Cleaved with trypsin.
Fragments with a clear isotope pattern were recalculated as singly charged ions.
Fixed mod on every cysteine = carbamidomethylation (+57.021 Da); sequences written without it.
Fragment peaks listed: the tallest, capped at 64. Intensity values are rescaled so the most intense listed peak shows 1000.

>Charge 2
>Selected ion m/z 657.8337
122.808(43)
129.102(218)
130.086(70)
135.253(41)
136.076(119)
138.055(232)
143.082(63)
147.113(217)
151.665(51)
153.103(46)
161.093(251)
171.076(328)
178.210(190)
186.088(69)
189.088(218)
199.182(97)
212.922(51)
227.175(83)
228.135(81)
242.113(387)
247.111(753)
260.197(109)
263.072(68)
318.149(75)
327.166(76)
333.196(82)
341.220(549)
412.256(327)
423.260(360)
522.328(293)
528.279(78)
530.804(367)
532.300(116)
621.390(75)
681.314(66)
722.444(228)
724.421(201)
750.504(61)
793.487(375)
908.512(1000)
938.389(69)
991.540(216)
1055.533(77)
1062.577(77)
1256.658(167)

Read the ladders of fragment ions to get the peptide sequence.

A precursor at m/z 657.8337 with charge 2+ means a neutral mass of 1313.653 Da.

Take water plus a proton (19.018) as the start and read the y series from the C-terminus:
y1 147.113: +128.095 = K
y2 260.197: +113.084 = L/I
y3 423.260: +163.063 = Y
y4 522.328: +99.068 = V
y5 621.390: +99.062 = V
y6 722.444: +101.054 = T
y7 793.487: +71.043 = A
y8 908.512: +115.025 = D
y9 1055.533: +147.021 = M(+15.99)
How far from the last y ion to MH+? 259.13 = a gap consistent with K + M

So far the sequence reads [gap 259.13]M(ox)DATVVYLK, with masses in place of the unread parts. L is written for L/I.

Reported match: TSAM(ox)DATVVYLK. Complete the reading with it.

259.13 = TSA (calculated 259.117)
The whole peptide comes to 1313.654 Da, against 1313.653 measured.

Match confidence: 0.99
Peak labels: 129.102 [y1-H2O]; 130.086 [y1-NH3]; 136.076 [immonium Y]; 147.113 [y1]; 161.093 [a2]; 171.076 [b2-H2O]; 189.088 [b2]; 242.113 [b3-H2O]; 260.197 [y2]; 263.072 [int M(ox)D]; 423.260 [y3]; 522.328 [y4]; 528.279 [y9^2+]; 621.390 [y5]; 722.444 [y6]; 793.487 [y7]; 908.512 [y8]; 991.540 [y9-CH4SO]; 1055.533 [y9]; 1062.577 [y10-CH4SO]